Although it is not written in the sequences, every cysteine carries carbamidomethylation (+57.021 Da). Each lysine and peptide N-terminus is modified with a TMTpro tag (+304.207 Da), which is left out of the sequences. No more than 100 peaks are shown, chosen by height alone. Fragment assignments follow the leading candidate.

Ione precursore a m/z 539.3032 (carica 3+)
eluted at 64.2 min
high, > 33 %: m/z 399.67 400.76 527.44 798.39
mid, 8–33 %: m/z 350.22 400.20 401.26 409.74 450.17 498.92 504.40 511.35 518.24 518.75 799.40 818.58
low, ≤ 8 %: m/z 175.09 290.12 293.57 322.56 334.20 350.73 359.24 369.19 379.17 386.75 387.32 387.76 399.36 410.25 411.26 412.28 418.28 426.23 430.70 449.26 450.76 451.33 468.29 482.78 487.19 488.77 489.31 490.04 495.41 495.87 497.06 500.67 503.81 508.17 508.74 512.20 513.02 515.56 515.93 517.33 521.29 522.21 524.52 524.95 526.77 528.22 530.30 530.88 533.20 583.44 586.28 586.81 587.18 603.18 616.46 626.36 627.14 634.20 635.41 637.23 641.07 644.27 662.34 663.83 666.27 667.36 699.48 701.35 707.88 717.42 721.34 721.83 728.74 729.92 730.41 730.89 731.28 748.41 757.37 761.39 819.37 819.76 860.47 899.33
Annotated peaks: {"399.67": "y8(2+)", "798.39": "y8", "818.58": "b5", "799.40": "y8 isotope", "450.17": "y9(2+)", "409.74": "b5(2+)", "616.46": "b3", "586.28": "y6", "699.48": "b4-18", "517.33": "b2", "717.42": "b4"}
Best hit: LVVTTPDPGDAAR - confident
Formula: C64[13C]7H119N17[15N]2O23
Mass error: -1.5 ppm
Matched intensity: 25%
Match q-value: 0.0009
Protein: Methionine ABC transporter ATP-binding protein (KY5_4730, A0A291QDV1)
Protein positions: 255-267
Precursor neutral mass: 1614.888 Da

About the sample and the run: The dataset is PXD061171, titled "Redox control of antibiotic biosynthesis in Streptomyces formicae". The sample comes from Streptomyces formicae. Sample conditions: material: whole-cell biomass; medium: SFM agar; time: 5 days growth. Enzymatic digestion was performed using trypsin. MS2 spectra: CID, acquired on Orbitrap Eclipse. The fragment scans are low resolution (about ±0.5 m/z).